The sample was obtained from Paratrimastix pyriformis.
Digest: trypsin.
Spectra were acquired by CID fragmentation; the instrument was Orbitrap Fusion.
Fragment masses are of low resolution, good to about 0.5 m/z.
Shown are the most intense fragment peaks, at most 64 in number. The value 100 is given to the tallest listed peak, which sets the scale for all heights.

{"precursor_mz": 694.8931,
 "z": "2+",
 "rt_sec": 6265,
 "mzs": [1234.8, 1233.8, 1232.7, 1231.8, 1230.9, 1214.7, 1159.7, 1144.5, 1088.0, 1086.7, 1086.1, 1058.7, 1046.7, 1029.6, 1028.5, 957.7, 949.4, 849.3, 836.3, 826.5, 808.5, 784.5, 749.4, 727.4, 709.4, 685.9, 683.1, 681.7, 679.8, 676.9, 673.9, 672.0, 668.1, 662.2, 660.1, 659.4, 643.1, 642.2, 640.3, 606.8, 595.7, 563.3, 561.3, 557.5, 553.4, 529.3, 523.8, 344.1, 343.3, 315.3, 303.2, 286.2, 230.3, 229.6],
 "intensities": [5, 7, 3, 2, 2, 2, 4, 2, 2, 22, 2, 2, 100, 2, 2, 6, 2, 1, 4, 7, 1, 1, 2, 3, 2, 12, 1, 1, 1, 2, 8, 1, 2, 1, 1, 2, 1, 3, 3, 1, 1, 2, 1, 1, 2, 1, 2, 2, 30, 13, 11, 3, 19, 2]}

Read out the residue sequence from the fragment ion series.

The 2+ precursor ion, m/z 694.8931, has neutral mass 1387.772 Da.

Reading from the C-terminal end, the y series starts at water plus a proton (19.018):
y2 303.2: +284.2 = possibly F + H, or H + M(+15.99), or Q + R (order not shown)
y 749.4: +446.2 = unidentified residues
y 836.3: +86.9 = S
y 1046.7: +210.4 = possibly L/I + P (order not shown)
From the last y ion up to MH+: 342.1 = L/I with the terminal +229.16

b-ion series, N-terminus onward, starting at 1.007 (a proton):
b1 343.3: +342.3 = L/I with the terminal +229.16
b3 553.4: +210.1 = possibly L/I + P (order not shown)
b4 640.3: +86.9 = S
b5 727.4: +87.1 = S
b6 826.5: +99.1 = V
b7 957.7: +131.2 = M
b8 1086.7: +129.0 = E
b9 1214.7: +128.0 = Q
From: last b ion; to: whole peptide (MH+ - H2O); difference: 156.1 = R

Result: [+229.1629]-L[gap 210.1]SSVMEQR, incomplete where a mass is shown. I and L are not distinguished.

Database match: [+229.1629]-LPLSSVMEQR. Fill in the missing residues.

PL accounts for the 210.1 gap (calc. 210.137).
The peptide's calculated mass is 1387.770 Da.

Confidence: 99%
Interpreted peaks: y2-NH3 (286.2) | y2 (303.2) | a1 (315.3) | b1 (343.3) | b3 (553.4) | b4 (640.3) | parent-H2O++ (685.9) | b5 (727.4) | y6 (749.4) | b6 (826.5) | y7 (836.3) | b7 (957.7) | y9 (1046.7) | b8 (1086.7) | b9 (1214.7)